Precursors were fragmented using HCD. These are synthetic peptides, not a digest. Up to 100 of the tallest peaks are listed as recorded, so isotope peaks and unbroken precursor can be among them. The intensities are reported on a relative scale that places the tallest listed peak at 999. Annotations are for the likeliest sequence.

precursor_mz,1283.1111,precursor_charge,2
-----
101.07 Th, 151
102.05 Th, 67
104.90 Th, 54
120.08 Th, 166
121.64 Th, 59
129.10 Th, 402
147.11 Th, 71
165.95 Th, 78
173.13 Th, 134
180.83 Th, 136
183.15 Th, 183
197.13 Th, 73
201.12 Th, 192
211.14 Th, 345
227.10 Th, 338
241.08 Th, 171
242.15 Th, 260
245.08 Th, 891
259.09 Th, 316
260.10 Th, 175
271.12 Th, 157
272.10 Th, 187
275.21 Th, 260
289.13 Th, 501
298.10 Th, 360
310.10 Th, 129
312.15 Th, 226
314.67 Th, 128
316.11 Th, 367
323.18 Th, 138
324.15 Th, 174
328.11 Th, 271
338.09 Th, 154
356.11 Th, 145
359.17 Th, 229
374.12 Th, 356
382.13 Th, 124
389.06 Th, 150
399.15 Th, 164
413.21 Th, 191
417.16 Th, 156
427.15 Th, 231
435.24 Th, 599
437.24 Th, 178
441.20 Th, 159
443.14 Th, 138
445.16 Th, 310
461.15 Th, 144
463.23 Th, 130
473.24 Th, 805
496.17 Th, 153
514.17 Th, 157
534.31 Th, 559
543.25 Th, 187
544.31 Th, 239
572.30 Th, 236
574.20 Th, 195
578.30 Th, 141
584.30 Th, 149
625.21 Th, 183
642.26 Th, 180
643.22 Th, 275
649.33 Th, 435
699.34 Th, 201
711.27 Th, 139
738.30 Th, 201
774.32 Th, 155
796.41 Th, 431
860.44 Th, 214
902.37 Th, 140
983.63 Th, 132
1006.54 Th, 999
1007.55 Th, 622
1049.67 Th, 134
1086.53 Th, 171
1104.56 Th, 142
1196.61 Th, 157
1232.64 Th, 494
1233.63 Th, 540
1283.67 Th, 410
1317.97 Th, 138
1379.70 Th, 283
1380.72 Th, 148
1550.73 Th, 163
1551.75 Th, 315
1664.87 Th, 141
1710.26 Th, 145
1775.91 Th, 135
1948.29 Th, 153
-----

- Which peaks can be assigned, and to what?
  101.07 imm(Q) | 102.05 a1 | 120.08 imm(F) | 129.10 y1-H2O | 147.11 y1 | 275.21 y2 | 298.10 b3-H2O | 316.11 b3 | 324.15 internal PEP | 356.11 internal DEE-H2O | 359.17 internal NFP | 374.12 internal DEE | 417.16 a4 | 427.15 b4-H2O | 435.24 y3 | 437.24 internal PEPL | 445.16 b4 | 461.15 internal DEES | 473.24 internal PLFD | 534.31 y4 | 574.20 b5 | 643.22 b6-H2O | 649.33 y5 | 699.34 internal PEPLFD | 774.32 b7 | 796.41 y6 | 902.37 b8 | 1006.54 y8 | 1007.55 y8 iso1 | 1232.64 y10 | 1233.63 y10 iso1 | 1379.70 y11

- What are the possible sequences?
  EADEESLQLGNFPEPLFDVC[+57.0215]KK
Reliability: 99%
Other candidates: none

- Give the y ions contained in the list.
  y1, y2, y3, y4, y5, y6, y8, y10 and y11.